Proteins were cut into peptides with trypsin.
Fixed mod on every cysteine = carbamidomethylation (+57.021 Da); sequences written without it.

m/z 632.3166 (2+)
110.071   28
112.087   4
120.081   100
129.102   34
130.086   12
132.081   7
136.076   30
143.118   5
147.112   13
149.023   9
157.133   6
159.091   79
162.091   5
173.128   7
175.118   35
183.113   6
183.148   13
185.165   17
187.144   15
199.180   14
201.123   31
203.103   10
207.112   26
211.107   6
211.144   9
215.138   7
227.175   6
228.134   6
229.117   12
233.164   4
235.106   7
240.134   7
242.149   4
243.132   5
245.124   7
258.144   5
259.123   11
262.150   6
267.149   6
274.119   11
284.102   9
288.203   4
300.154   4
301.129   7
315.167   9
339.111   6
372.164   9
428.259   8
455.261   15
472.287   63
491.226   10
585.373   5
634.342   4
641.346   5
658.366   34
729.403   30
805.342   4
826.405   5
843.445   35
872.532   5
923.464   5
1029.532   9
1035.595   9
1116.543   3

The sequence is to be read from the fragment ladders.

With a charge of 2+, the precursor at m/z 632.3166 amounts to 1262.619 Da as a neutral molecule.

y ladder as read from the C-terminus, with water plus a proton (19.018) as the base:
y1 175.118: +156.100 = R
y2 262.150: +87.032 = S
y4 472.287: +210.137 = possibly L/I + P (order not shown)
y5 658.366: +186.079 = W
y6 729.403: +71.037 = A
y7 843.445: +114.042 = N
y8 1029.532: +186.087 = W
Mass difference, last y ion to MH+: 234.09 = possibly A + Y, or F + S, or H + P (order not shown)

From these steps alone: [gap 234.09]WNAW[gap 210.137]SR.

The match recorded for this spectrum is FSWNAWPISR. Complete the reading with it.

234.09 Da is FS, whose residues add up to 234.100.
210.137 Da is PI, whose residues add up to 210.137.
Calculated mass 1262.620 Da; observed 1262.619 Da.

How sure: confident
Assigned peaks: 175.118 = y1; 262.150 = y2; 472.287 = y4; 658.366 = y5; 729.403 = y6; 843.445 = y7; 1029.532 = y8; 1116.543 = y9; 235.106 = b2; 245.124 = y2-NH3; 455.261 = y4-NH3; 641.346 = y5-NH3; 207.112 = a2; 173.128 = int. IS-CO; 183.113 = int. IS-H2O; 183.148 = int. PI-CO; 201.123 = int. IS; 211.144 = int. PI; 274.119 = int. SW; 301.129 = int. WN; 372.164 = int. WNA; 112.087 = imm. R-NH3; 120.081 = imm. F; 159.091 = imm. W